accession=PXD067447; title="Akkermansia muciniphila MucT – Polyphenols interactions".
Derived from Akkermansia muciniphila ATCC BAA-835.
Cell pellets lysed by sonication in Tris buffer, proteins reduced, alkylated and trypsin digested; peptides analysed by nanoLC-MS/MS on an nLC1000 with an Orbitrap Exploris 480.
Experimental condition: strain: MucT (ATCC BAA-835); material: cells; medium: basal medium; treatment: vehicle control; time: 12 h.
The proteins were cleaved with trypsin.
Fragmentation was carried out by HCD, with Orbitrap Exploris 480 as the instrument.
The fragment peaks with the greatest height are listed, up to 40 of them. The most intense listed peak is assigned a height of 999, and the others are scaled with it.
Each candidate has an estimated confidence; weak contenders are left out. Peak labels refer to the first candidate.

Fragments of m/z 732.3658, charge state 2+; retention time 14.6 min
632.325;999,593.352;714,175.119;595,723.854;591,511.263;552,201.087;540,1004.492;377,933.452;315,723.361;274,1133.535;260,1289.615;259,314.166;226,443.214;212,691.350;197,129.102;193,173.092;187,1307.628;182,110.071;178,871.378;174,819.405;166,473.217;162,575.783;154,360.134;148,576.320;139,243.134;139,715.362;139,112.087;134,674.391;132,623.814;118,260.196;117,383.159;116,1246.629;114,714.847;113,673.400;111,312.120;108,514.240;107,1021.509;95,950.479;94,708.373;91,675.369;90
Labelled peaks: 175.119 y1, 593.352 y4, 708.373 y5, 950.479 y7, 1021.509 y8, 511.263 y8^2, 575.783 y9^2, 632.325 y10^2, 201.087 b2, 443.214 b4, 871.378 b8, 1289.615 b11, 576.320 y4-17, 691.350 y5-17, 819.405 y6-17, 933.452 y7-17, 1004.492 y8-17, 1133.535 y9-17, 623.814 y10-17^2, 173.092 a2, 723.361 prec-18^2, 723.854 prec-17^2, 243.134 int EL, 112.087 imm. R-17
Sequence: AELEANQDYVRR (confidence 0.99)
Mods: none
Formula: C61H98N20O22
Monoisotopic mass: 1462.7165 Da
Share of listed intensity explained: 77%
Cleavages seen: 7 of 11
From protein: Tryptophan--tRNA ligase (trpS, B2ULC6)
Taxon: Akkermansia muciniphila